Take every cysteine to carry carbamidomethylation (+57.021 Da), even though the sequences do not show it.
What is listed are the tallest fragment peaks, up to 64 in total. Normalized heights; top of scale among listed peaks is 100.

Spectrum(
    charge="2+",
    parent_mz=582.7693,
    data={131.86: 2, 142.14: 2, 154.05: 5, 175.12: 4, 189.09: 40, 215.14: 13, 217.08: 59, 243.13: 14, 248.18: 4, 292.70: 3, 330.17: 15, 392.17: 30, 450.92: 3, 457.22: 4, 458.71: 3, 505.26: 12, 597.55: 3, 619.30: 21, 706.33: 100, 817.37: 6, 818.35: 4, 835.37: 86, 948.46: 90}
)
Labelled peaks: 175.12 y1 | 189.09 a2 | 215.14 int. EL-CO | 217.08 b2 | 243.13 int. EL | 330.17 b3 | 392.17 y3 | 505.26 y4 | 619.30 y5 | 706.33 y6 | 817.37 y7-H2O | 818.35 y7-NH3 | 835.37 y7 | 948.46 y8
Candidates, best first:
* SELESNLGCR | secure
Modifications: only the fixed ones
Elemental formula: C45H77N15O19S
Mass error: -0.0 ppm
Intensity explained: 94%
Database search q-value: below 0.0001
Observed mass: 1163.524 Da
Order not shown by the fragments: S1-E2, G8-C9

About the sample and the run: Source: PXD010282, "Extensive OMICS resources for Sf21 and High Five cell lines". Species listed for the study: Spodoptera frugiperda and Trichoplusia ni. Protein digestion was performed with trypsin. Peaks come from MaxQuant's processed lists, in which most multiply charged fragments are given as 1+.